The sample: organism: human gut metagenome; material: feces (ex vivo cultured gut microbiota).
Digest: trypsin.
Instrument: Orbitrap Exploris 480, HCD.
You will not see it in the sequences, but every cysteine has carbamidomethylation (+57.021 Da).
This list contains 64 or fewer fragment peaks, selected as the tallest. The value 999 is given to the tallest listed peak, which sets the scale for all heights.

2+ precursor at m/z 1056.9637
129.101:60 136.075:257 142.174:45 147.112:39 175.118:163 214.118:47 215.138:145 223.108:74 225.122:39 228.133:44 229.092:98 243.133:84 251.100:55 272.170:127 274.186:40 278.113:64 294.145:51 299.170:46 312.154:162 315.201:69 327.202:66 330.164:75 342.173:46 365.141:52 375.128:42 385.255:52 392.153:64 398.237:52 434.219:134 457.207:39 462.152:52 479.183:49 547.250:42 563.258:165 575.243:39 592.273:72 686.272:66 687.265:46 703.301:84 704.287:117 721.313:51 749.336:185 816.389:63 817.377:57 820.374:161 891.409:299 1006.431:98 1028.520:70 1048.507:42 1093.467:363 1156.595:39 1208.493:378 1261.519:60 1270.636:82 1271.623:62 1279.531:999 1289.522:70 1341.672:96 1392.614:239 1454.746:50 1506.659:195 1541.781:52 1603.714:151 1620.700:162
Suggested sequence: ELSYNNIADSDAAWECVR
Probability correct: 0.99
Also possible: none in contention
Calculated mass: 2111.9218 Da; Precursor error: -4.3 ppm; Share of listed intensity explained: 75%; Backbone bonds with an ion: 16 of 17; Measured neutral mass: 2111.913 Da; Residues the ladder does not order: E1-L2
Fragment assignments: 175.118: y1; 274.186: y2; 434.219: y3; 563.258: y4; 749.336: y5; 820.374: y6; 891.409: y7; 1006.431: y8; 1093.467: y9; 1208.493: y10; 1279.531: y11; 1392.614: y12; 1506.659: y13; 1620.700: y14; 243.133: b2; 330.164: b3; 721.313: b6; 1261.519: y11-18; 225.122: b2-18; 312.154: b3-18; 703.301: b6-18; 704.287: b6-17; 816.389: b7-18; 215.138: a2; 223.108: internal SY-28; 228.133: internal NI; 229.092: internal NN; 251.100: internal SY; 278.113: internal YN; 299.170: internal NIA; 342.173: internal NNI; 365.141: internal SYN; 392.153: internal YNN; 479.183: internal SYNN; 136.075: imm Y